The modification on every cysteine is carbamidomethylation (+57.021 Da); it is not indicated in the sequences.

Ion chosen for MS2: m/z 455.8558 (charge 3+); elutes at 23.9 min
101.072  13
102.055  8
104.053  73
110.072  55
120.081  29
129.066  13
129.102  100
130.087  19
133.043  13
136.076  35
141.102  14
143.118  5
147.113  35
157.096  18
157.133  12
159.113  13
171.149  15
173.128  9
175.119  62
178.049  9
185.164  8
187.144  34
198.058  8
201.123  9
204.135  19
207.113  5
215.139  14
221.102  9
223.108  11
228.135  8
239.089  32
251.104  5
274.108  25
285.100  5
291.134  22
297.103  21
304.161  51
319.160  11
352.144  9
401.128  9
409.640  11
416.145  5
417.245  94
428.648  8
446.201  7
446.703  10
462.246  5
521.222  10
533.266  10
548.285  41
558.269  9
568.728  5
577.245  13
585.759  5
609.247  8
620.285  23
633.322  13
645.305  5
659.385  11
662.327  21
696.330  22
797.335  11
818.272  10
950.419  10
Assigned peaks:
m/z 175.119: y1+ +R
m/z 304.161: y2+ +E
m/z 417.245: y3+ +L
m/z 548.285: y4+ +M
m/z 662.327: y5+ +N
m/z 950.419: y7+ +CQ
m/z 416.145: b3+ +MM(ox)H
m/z 818.272: b6+ +CQN
m/z 409.640: b6++
m/z 645.305: y5-NH3+
m/z 609.247: y9-NH3++
m/z 352.144: b3-CH4SO+
m/z 401.128: b6-NH3++
m/z 101.072: immonium Q
m/z 102.055: immonium E
m/z 104.053: immonium M
m/z 110.072: immonium H
m/z 133.043: immonium C(cam)
Proposed peptide: MM(ox)HCQNMLER
Confidence: 0.50
Close rivals: M(ox)MHCQNMLER [0.45]
The peaks do not settle the modification site.
Neutral mass: 1364.546 Da

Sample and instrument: Digestion enzyme: trypsin.